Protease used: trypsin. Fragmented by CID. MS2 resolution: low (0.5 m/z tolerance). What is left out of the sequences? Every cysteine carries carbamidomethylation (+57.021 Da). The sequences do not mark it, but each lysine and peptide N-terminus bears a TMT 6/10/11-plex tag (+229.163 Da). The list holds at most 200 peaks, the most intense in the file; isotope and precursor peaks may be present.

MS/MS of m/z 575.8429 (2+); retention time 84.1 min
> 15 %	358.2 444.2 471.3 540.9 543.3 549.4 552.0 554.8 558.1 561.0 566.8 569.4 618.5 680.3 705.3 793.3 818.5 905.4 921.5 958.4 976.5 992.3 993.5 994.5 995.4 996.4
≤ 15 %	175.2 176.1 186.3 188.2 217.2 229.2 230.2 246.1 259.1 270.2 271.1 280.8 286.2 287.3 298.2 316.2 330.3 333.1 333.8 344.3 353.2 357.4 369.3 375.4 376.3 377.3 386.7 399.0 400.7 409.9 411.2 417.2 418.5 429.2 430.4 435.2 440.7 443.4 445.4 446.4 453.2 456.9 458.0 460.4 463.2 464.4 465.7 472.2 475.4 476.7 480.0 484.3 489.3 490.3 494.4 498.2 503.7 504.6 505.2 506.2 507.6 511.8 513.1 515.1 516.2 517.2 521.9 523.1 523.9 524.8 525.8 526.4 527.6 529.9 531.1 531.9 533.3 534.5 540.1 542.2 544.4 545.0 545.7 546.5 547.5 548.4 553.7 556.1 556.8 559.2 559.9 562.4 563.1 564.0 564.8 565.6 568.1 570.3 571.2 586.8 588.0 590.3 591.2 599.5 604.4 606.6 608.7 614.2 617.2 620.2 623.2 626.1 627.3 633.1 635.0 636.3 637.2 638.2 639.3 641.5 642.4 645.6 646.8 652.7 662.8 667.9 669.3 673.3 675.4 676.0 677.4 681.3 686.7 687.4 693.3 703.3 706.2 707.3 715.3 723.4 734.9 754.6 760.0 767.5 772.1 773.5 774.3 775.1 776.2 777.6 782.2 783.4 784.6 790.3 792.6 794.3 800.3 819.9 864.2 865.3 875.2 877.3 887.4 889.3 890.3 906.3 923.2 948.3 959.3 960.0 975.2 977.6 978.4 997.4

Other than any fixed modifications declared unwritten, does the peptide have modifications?
The answer is no.

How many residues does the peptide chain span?
The peptide is 9 residues long.

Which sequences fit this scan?
GALFSLSAR (0.99)

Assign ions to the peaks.
y1 = 175.2, y2 = 246.1, y3-NH3 = 316.2, a2 = 330.3, b2 = 358.2, b3-H2O = 453.2, b3 = 471.3, b3 13C = 472.2, y5 = 533.3, parent-H2O++ = 566.8, b4 = 618.5, y6 = 680.3, y6 13C = 681.3, b5-H2O = 687.4, b5 = 705.3, b5 13C = 706.2, y7 = 793.3, y7 13C = 794.3, b6-H2O = 800.3, b6 = 818.5, b7-H2O = 887.4, b7 = 905.4, b7 13C = 906.3, b8-H2O = 958.4, b8-H2O 13C = 959.3, b8 = 976.5, b8 13C = 977.6

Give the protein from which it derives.
Semaphorin-4G (Sema4g, Q9WUH7), residues 74 to 82.

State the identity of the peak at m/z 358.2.
That's b2 at m/z 358.2, in other words the first 2 residues (GA), charge 1+.